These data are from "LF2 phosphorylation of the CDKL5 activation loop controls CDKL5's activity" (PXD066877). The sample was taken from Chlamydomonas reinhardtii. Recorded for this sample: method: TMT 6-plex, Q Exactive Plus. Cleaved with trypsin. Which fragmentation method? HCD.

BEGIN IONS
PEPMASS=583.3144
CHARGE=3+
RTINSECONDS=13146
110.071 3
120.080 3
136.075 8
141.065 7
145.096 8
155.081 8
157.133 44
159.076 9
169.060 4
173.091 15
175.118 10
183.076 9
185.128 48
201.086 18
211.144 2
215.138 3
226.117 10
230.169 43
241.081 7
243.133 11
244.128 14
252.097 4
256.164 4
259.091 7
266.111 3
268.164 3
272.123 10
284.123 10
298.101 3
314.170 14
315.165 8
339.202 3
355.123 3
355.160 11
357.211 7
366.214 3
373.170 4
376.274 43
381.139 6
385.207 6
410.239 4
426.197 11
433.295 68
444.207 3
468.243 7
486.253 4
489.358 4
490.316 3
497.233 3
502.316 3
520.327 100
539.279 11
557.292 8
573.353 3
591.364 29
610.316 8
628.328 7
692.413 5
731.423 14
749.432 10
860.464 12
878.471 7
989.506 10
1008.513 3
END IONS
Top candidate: LAEATAALEEGTASGK(+229.16)
Confidence: 0.99
Modified residues: a TMT 6/10/11-plex tag on K16
Theoretical neutral mass: 1746.9202 Da
Precursor mass error: +0.6 ppm
Intensity explained: 86%
Observed mass: 1746.921 Da
Stretches of unproven order: L1-A2, L8-E9
Marked peaks: y_3 at 520.327; y_2 at 433.295; b_2 at 185.128; a_2 at 157.133; intact tag at 230.169; y_1 at 376.274; y_4 at 591.364; internal AE at 201.086; internal AT at 173.091; b_3 at 314.170; internal ATA at 244.128; y_6-H2O at 731.423; y_7-H2O at 860.464; b_6-H2O at 539.279; internal LE at 243.133; internal ATA-H2O at 226.117; internal AEA at 272.123; y_6 at 749.432; y_8-H2O at 989.506; internal AE-H2O at 183.076; internal GT at 159.076; internal AT-H2O at 155.081; internal AT-CO at 145.096; b_6 at 557.292; b_7-H2O at 610.316; internal ATAA at 315.165; b_7 at 628.328; internal GT-H2O at 141.065; b_5-H2O at 468.243; internal EE-H2O at 241.081; y_7 at 878.471; internal EE at 259.091; a_4 at 357.211; b_4 at 385.207; y_5 at 692.413; b_5 at 486.253; internal AAL at 256.164; internal AEAT at 373.170; y_3-H2O at 502.316; y_4-H2O at 573.353; internal LE-CO at 215.138; y_6-H2O++ at 366.214